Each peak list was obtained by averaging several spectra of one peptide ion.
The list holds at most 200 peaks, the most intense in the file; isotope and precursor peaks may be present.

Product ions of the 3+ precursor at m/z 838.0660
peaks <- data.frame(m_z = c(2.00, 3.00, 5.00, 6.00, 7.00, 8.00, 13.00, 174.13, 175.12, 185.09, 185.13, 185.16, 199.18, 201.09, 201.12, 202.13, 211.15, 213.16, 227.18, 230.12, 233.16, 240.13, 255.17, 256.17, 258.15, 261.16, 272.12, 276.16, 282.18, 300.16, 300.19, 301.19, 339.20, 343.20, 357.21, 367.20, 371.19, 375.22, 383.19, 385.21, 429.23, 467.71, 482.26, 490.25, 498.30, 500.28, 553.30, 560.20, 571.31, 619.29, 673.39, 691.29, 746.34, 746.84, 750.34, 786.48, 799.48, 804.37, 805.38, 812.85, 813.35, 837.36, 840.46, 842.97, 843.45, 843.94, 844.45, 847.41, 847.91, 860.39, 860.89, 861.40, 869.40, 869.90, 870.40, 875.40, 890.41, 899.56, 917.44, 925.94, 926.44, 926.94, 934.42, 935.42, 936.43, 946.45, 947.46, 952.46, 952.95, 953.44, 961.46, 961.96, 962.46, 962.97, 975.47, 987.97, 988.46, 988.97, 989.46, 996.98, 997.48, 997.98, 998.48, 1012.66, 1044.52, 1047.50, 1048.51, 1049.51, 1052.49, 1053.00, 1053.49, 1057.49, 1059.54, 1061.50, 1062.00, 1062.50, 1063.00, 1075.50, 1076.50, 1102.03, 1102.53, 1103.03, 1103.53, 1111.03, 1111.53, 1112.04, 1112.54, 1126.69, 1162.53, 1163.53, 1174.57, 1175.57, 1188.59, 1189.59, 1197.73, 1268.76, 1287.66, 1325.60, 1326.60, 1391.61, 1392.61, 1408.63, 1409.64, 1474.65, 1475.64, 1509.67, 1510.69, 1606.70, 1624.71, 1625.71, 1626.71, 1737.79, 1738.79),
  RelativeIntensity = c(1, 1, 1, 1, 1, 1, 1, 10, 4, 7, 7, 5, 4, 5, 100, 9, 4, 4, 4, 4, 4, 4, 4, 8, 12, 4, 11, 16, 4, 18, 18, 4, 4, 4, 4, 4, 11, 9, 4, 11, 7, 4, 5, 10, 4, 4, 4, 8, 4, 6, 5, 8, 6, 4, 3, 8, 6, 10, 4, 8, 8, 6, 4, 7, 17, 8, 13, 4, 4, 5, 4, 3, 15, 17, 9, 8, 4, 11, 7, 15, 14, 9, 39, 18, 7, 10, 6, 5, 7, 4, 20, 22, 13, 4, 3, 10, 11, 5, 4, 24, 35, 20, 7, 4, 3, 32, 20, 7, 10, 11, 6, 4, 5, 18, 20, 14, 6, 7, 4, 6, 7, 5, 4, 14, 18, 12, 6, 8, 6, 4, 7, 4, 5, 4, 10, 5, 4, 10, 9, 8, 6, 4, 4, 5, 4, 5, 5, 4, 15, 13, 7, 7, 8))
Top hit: SIVEAALLDTM[Carbamyl]YDLPSMEDVEK (99%)
Modified residues: carbamylation on M11
Formula: C108H174N24O40S2
Calculated mass: 2511.1761 Da
Intensity explained: 33%
Bond coverage: 14 of 21
Marked peaks: {"201.12": "b2", "934.42": "y8", "1047.50": "y9", "1048.51": "y9 iso1", "300.19": "b3", "935.42": "y8 iso1", "300.16": "int. VEA", "276.16": "y2", "258.15": "y2-H2O", "272.12": "int. EAA", "385.21": "int. EAAL", "371.19": "int. VEAA", "1325.60": "y11", "490.25": "y4", "375.22": "y3", "202.13": "b2 iso1", "1326.60": "y11 iso1", "256.17": "int. AAL", "560.20": "int. PSMED", "1049.51": "y9 iso2", "936.43": "y8 iso2", "429.23": "b4", "619.29": "y5", "1162.53": "y10", "482.26": "b5-H2O", "282.18": "b3-H2O", "500.28": "b5", "467.71": "y8²⁺", "571.31": "b6", "553.30": "b6-H2O", "301.19": "b3 iso1", "1163.53": "y10 iso1", "357.21": "y3-H2O", "750.34": "y6"}

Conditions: Derived from Escherichia coli. MS/MS fragmentation: HCD.